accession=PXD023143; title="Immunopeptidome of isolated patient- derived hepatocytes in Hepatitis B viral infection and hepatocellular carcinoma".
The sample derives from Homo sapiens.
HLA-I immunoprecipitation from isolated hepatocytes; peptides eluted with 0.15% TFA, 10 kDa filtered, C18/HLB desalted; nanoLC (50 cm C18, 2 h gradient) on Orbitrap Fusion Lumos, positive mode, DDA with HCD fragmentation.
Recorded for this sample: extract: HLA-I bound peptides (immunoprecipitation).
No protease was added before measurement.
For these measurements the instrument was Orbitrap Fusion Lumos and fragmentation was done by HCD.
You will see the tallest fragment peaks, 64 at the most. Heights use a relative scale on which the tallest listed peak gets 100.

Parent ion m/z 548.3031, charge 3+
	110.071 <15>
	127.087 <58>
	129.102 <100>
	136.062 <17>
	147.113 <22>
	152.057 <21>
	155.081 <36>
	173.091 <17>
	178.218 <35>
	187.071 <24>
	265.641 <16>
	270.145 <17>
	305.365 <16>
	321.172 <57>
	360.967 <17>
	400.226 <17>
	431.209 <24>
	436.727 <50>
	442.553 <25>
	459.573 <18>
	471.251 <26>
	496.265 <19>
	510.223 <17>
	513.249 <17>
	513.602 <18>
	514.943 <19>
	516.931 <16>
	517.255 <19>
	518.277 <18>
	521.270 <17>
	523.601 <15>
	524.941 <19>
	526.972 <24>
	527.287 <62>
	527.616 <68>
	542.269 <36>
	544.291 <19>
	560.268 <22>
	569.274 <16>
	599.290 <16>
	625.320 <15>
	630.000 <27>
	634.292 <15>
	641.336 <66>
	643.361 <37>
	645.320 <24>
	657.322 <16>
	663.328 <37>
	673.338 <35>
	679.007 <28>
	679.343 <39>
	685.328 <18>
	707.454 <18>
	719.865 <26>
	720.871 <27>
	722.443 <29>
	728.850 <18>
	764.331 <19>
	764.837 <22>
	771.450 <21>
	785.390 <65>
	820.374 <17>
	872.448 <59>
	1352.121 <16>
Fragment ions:
y8	872.448
y8 2+	436.727
b4 2+	265.641
b5	643.361
b6	771.450
b4-NH3	513.249
Imm-H	110.071
Shortlist:
#1 KTYHLKDPQKNATV - 0.55
#2 anything else - 0.45
Neutral mass: 1641.887 Da